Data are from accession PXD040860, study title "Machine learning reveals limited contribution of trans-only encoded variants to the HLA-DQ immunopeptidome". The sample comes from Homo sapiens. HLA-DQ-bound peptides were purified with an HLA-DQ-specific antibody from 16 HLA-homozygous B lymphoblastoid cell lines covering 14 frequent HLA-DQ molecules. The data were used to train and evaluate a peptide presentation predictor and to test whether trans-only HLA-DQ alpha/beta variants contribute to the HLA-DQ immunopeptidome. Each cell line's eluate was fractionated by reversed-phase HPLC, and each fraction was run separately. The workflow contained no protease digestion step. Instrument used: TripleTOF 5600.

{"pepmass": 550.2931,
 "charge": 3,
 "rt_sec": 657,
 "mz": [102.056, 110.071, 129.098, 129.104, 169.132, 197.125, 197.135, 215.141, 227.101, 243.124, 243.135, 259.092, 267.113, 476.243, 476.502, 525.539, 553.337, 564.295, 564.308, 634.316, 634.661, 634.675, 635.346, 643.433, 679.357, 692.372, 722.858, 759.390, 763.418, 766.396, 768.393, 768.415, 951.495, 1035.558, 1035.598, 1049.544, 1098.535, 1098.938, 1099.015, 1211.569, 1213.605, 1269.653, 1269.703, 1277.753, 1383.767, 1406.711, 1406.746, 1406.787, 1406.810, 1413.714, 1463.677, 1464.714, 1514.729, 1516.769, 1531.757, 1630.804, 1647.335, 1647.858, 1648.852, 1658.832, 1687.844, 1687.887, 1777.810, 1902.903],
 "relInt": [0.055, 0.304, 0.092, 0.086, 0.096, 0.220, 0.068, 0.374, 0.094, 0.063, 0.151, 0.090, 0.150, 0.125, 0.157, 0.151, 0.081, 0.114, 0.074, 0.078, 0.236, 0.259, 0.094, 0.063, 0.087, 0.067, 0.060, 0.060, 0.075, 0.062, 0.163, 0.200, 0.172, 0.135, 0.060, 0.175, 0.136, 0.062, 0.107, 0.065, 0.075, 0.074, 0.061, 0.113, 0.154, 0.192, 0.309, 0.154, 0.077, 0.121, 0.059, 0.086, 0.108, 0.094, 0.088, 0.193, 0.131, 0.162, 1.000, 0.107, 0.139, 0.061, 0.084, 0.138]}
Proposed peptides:
#1 IEEELGSKAKFAGRN, 99%
Mods: none
Formula: C71H117N21O24
Error: -0.3 ppm
Explained intensity: 30%
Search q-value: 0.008
Protein match: Alpha-enolase (ENO1, P06733)
Taxon: Homo sapiens
Order not shown by the fragments: E3-L5, G6-K8, F11-R14
Assigned peaks: {"imm. E": 102.056, "a2": 215.141, "b2": 243.135, "y5": 564.295, "y6": 692.372, "y14-H2O(2+)": 759.390, "y7": 763.418, "y14(2+)": 768.393, "y10": 1035.558, "y13": 1406.746, "b14": 1516.769, "precursor": 1648.852}